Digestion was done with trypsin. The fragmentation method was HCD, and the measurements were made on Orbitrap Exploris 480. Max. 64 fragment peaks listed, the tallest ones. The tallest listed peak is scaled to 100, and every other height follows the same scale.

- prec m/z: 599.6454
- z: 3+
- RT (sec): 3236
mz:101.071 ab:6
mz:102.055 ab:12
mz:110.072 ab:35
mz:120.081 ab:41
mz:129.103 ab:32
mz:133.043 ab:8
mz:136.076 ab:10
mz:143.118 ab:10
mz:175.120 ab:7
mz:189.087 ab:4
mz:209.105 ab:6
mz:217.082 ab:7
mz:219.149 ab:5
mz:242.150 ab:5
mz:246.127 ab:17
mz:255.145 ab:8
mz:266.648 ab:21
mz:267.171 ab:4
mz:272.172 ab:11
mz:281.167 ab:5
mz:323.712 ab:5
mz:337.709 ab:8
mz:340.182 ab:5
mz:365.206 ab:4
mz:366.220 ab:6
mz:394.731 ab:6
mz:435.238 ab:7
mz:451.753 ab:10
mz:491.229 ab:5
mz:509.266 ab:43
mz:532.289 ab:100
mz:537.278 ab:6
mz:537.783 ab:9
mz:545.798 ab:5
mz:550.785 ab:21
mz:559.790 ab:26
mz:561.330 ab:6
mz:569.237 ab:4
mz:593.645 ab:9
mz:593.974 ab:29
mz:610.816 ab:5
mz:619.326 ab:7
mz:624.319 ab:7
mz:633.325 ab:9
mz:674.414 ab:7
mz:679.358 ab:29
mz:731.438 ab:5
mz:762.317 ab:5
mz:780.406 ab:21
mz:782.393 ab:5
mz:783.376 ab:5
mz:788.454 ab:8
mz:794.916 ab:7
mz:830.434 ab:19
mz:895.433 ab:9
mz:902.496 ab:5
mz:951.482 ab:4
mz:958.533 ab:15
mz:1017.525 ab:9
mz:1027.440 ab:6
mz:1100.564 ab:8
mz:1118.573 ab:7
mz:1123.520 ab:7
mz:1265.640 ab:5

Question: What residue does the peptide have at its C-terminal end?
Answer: R, that is, arginine.

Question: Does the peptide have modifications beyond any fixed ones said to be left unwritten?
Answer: None to report.

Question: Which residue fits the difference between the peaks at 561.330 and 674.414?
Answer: The gap equals 113.084 and corresponds to leucine or isoleucine (L/I), which has a residue mass of 113.084.

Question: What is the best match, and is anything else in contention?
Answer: HARPVLGGNDTFPYPR
Estimated confidence: confident

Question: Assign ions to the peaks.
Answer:
m/z 110.072: Imm-H
m/z 120.081: Imm-F
m/z 136.076: Imm-Y
m/z 175.120: y_1
m/z 189.087: DT-CO internal
m/z 209.105: b_2
m/z 217.082: DT internal
m/z 255.145: y_2-NH3
m/z 266.648: y_4++
m/z 272.172: y_2
m/z 281.167: b_5++
m/z 337.709: b_6++
m/z 340.182: y_5++
m/z 365.206: b_3
m/z 366.220: b_7++
m/z 394.731: b_8++
m/z 435.238: y_3
m/z 451.753: b_9++
m/z 509.266: b_10++
m/z 532.289: y_4
m/z 550.785: b_11-H2O++
m/z 559.790: b_11++
m/z 561.330: b_5
m/z 593.645: prec-H2O+++
m/z 593.974: prec-NH3+++
m/z 624.319: b_12-H2O++
m/z 633.325: b_12++
m/z 674.414: b_6
m/z 679.358: y_5
m/z 731.438: b_7
m/z 780.406: y_6
m/z 788.454: b_8
m/z 794.916: y_14++
m/z 830.434: y_15++
m/z 895.433: y_7
m/z 902.496: b_9
m/z 1017.525: b_10
m/z 1100.564: b_11-H2O
m/z 1118.573: b_11
m/z 1123.520: y_10
m/z 1265.640: b_12

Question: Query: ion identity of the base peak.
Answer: m/z 532.289 is assigned as y_4, that is, the last 4 residues (PYPR), charge 1+.

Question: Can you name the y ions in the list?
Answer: y1, y2, y3, y4, y5, y6, y7, y10, y14 and y15.